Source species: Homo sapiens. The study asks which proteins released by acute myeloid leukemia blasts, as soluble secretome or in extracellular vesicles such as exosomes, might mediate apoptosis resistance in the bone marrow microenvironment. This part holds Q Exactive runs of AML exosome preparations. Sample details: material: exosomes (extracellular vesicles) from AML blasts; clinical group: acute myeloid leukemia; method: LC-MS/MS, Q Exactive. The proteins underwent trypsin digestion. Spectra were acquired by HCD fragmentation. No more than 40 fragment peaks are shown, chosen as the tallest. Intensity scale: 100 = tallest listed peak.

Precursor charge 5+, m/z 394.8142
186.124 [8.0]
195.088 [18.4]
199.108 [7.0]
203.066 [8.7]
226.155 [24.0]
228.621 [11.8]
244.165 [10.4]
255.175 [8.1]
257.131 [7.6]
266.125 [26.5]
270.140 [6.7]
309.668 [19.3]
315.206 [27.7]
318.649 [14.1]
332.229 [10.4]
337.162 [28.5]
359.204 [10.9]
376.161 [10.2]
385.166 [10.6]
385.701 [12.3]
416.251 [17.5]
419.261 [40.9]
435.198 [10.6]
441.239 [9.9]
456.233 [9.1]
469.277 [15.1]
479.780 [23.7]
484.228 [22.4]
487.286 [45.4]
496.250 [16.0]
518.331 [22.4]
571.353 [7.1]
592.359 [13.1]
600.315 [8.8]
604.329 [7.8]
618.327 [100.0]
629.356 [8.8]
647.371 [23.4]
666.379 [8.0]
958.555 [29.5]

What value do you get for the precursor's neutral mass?
Take the m/z, subtract 1.00728, multiply what remains by 5, and you get 1969.035 Da.

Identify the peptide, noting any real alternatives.
- GHAAFTSDPKPTIEVSGKK 99%

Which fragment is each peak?
186.124  int. GK
195.088  b2
199.108  int. PT
203.066  int. SD
226.155  int. PK
266.125  b3
315.206  y3-NH3
332.229  y3
337.162  b4
385.166  b8-H2O²⁺
419.261  y4
456.233  a5
479.780  y9²⁺
484.228  b5
518.331  y5
592.359  y11²⁺
629.356  y6-H2O
647.371  y6
666.379  int. PKPTIE
958.555  y9